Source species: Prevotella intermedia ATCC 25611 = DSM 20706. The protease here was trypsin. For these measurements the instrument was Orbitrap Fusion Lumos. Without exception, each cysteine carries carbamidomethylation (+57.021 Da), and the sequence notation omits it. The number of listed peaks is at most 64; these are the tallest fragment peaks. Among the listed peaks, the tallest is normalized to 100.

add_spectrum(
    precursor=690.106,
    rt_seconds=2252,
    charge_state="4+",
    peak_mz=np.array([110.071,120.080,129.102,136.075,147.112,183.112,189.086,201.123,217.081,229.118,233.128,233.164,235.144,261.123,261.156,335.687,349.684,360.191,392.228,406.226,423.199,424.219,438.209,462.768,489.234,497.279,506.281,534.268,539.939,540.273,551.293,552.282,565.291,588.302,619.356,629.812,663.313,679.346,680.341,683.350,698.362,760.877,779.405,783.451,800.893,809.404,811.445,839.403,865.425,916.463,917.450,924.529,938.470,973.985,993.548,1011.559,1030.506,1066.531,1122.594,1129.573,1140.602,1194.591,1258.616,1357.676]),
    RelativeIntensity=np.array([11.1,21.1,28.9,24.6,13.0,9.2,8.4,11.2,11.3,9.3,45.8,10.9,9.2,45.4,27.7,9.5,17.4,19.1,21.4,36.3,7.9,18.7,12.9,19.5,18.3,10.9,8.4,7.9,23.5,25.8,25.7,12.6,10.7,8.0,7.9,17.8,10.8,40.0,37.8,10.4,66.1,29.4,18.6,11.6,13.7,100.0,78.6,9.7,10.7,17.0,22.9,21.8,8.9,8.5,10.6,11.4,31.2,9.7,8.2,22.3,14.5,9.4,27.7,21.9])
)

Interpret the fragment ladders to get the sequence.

The precursor has m/z 690.106 and charge 4+, which gives a neutral mass of 2756.395 Da.

Take water plus a proton (19.018) as the start and read the y series from the C-terminus:
y1 147.112: +128.094 = K
y2 261.156: +114.044 = N
y3 424.219: +163.063 = Y
y4 552.282: +128.063 = Q
y5 680.341: +128.059 = Q
y6 779.405: +99.064 = V
y7 916.463: +137.058 = H
y8 1030.506: +114.043 = N
y9 1129.573: +99.067 = V
y10 1258.616: +129.043 = E
y11 1357.676: +99.060 = V
How far from the last y ion to MH+? 1399.73 = a gap that this step does not resolve

Beginning at a proton (1.007), read the b ions from the N-terminus:
b? 438.209: +437.202 = a gap that this step does not resolve
b? 551.293: +113.084 = L/I
b? 698.362: +147.069 = F
b? 811.445: +113.083 = L/I
b? 924.529: +113.084 = L/I
b? 1011.559: +87.030 = S
b? 1140.602: +129.043 = E

Between the cleavages of b 1140.602 and y 1357.676, by the precursor mass: 260.13 = perhaps L/I + M(+15.99), or P + Y (order unknown)

So far the sequence reads [437.202]LFLLSE[260.13]VEVNHVQQYNK, with masses in place of the unread parts. L stands for leucine or isoleucine, which have the same mass.

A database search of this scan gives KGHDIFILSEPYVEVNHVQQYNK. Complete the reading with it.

The gap of 437.202 is KGHD, calculated 437.202.
The gap of 260.13 is PY, calculated 260.116.
Whole peptide: calculated 2756.392 Da, measured 2756.395.

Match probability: 99%
What each peak is:
110.071  Imm-H
120.080  Imm-F
129.102  y1-H2O
136.075  Imm-Y
147.112  y1
183.112  internal LS-H2O
189.086  internal SE-CO
201.123  internal LS
217.081  internal SE
229.118  internal DI
233.128  internal PY-CO
261.123  internal PY
261.156  y2
349.684  b6(2+)
360.191  internal PYV
406.226  b7(2+)
423.199  internal GHDI
424.219  y3
438.209  b4
462.768  b8(2+)
489.234  internal EPYV
497.279  b9-H2O(2+)
506.281  b9(2+)
534.268  b5-NH3
539.939  y13(3+)
540.273  y13(3+) isotope
551.293  b5
552.282  y4
565.291  y9(2+)
588.302  internal PYVEV
629.812  y10(2+)
663.313  y5-NH3
679.346  y11(2+)
680.341  y5
698.362  b6
760.877  y12(2+)
779.405  y6
783.451  a7
800.893  y13-NH3(2+)
809.404  y13(2+)
811.445  b7
916.463  y7
924.529  b8
973.985  y16(2+)
993.548  b9-H2O
1011.559  b9
1030.506  y8
1122.594  b10-H2O
1129.573  y9
1140.602  b10
1258.616  y10
1357.676  y11